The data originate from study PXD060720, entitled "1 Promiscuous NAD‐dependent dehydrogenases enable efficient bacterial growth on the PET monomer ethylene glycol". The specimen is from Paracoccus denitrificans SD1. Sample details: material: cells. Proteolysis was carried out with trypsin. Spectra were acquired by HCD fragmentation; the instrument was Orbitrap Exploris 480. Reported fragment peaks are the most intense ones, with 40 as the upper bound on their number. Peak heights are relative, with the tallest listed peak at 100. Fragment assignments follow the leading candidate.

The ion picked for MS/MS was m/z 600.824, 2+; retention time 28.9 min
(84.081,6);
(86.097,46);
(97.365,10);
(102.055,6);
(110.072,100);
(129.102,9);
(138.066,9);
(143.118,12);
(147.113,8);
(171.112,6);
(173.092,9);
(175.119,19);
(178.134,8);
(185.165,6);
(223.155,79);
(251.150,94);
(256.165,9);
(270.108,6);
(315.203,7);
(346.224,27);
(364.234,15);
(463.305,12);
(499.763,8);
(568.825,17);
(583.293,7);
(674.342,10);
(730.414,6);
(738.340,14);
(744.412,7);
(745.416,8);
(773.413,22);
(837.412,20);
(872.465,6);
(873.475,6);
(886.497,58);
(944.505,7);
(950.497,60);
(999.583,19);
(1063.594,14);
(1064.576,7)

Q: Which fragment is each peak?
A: 86.10 -> L/I immonium; 102.06 -> E immonium; 110.07 -> H immonium; 175.12 -> y1; 223.16 -> a2; 251.15 -> b2; 346.22 -> b3-H2O; 364.23 -> b3; 463.31 -> b4; 568.83 -> precursor-CH4SO^2+; 674.34 -> y6-CH4SO; 738.34 -> y6; 773.41 -> y7-CH4SO; 837.41 -> y7; 886.50 -> y8-CH4SO; 950.50 -> y8; 999.58 -> y9-CH4SO

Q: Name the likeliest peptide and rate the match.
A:
#1 HLLVVM[Oxidation]TSER [0.99]

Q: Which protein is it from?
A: ATP synthase gamma chain (atpG, A1B8N9), residues 79 to 88.

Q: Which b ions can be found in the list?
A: b2, b3 and b4.